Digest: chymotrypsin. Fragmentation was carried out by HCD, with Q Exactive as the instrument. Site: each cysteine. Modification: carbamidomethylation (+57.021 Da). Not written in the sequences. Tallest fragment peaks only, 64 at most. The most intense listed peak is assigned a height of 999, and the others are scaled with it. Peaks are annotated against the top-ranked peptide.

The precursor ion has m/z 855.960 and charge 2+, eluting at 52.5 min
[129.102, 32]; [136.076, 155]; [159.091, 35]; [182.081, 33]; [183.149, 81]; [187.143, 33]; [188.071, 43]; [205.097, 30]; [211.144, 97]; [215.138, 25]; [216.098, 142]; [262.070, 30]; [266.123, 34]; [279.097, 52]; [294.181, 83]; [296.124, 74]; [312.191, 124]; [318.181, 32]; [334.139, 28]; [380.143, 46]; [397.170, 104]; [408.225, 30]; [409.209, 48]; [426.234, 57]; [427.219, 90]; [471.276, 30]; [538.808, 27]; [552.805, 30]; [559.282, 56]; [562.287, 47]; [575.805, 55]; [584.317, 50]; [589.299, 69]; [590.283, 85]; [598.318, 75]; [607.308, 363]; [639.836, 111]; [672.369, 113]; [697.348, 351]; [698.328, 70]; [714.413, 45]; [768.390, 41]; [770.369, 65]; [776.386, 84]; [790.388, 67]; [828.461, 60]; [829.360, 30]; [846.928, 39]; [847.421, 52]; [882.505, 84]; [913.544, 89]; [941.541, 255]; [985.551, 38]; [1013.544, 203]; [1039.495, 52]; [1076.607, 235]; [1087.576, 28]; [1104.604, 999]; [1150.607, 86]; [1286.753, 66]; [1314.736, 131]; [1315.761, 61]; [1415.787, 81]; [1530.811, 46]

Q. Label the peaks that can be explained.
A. y1 +Y = 182.081 | y2 +N = 296.124 | y3 +T = 397.170 | y5 +PL = 607.308 | y6 +Y = 770.369 | b2 +TL = 215.138 | b6 = 714.413 | b7 +N = 828.461 | b8 +L = 941.541 | b8(2+) = 471.276 | b9 +Y = 1104.604 | b9(2+) = 552.805 | b11 +PL = 1314.736 | b12 +T = 1415.787 | y2-NH3 = 279.097 | y3-NH3 = 380.143 | y5-H2O = 589.299 | y5-NH3 = 590.283 | b9-NH3 = 1087.576 | a2 = 187.143 | a8 = 913.544 | a9 = 1076.607 | int(PL-CO) = 183.149 | int(PL) = 211.144 | int(TN) = 216.098 | int(PLT-H2O) = 294.181 | int(PLT) = 312.191 | int(PLTN) = 426.234 | imm Y = 136.076

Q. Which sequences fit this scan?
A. TLERTINLYPLTNY
Chance of being right: 99%
Looks chimeric with: RSVSELPIMHQDWL (2+), giving y2 = 318.181 | b5 = 559.282 | b6 = 672.369 | y5 = 698.328 | y6 = 829.360 | b8 = 882.505 | b9 = 1013.544 | y8 = 1039.495 | b10 = 1150.607